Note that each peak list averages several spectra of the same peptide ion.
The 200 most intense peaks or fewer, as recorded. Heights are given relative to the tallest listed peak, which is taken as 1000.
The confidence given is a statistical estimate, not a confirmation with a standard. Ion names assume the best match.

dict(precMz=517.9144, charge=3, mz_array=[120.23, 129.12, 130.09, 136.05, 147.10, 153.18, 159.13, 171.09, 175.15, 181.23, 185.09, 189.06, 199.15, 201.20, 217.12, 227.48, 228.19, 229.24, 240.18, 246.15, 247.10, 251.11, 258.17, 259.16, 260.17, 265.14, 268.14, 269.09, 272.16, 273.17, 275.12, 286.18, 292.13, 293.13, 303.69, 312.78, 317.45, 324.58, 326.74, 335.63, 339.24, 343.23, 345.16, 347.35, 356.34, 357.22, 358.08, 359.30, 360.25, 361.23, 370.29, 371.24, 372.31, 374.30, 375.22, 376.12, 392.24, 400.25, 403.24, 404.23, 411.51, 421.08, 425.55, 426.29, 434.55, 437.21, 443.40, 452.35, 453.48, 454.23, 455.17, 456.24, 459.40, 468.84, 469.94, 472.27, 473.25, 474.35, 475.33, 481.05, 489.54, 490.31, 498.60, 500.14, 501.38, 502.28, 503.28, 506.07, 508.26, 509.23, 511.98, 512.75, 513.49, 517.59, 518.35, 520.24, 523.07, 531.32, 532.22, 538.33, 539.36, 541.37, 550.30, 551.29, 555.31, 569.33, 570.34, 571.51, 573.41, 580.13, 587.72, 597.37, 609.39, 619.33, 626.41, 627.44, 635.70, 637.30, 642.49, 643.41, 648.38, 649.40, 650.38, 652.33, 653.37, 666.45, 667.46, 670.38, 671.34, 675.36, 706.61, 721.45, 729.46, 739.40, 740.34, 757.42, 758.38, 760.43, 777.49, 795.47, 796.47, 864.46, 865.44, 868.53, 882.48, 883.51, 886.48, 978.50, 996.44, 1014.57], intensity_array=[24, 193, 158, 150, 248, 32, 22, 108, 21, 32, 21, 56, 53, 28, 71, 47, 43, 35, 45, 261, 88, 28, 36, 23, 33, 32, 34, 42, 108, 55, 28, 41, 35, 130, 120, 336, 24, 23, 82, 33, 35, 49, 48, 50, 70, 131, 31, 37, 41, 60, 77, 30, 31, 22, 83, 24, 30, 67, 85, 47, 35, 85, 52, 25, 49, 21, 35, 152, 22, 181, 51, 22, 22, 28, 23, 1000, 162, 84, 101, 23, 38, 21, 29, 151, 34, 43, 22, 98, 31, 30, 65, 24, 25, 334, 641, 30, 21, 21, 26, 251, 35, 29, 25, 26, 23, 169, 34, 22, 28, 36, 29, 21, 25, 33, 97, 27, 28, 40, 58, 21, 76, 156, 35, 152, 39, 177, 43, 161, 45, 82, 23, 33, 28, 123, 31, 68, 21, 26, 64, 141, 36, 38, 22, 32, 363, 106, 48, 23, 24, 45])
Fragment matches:
- y1 +K, 147.10
- y2 +V, 246.15
- y3 +E, 375.22
- y4 +Y, 538.33
- y5 +Q, 666.45
- y6 +E, 795.47
- y7 +S, 882.48
- b2 +ER, 286.18
- b3 +A, 357.22
- b4 +D, 472.27
- b5 +P, 569.33
- b6 +T, 670.38
- b7 +S, 757.42
- b8 +E, 886.48
- b9 +Q, 1014.57
- y1-H2O, 129.12
- y5-NH3, 649.40
- b4-H2O, 454.23
- b6-H2O, 652.33
- b6-H2O^2, 326.74
- b7-H2O, 739.40
- a2, 258.17
- imm. Y, 136.05
- b3 isotope, 358.08
- y3 isotope, 376.12
- b4-H2O isotope, 455.17
- b4 isotope, 473.25
- y4 isotope, 539.36
- b5 isotope, 570.34
- y5-NH3 isotope, 650.38
- y5 isotope, 667.46
- b6 isotope, 671.34
- b7 isotope, 758.38
- y6 isotope, 796.47
- y7 isotope, 883.51
Candidate peptides: {"ERADPTSEQYEVK": "99%"}
Matched intensity: 44%
Bonds covered: 11 of 12
Stretches of unproven order: E1-R2

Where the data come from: The sample originates from Zea mays. Tandem mass spectra were obtained by HCD. Fragment tolerance: 0.5 m/z.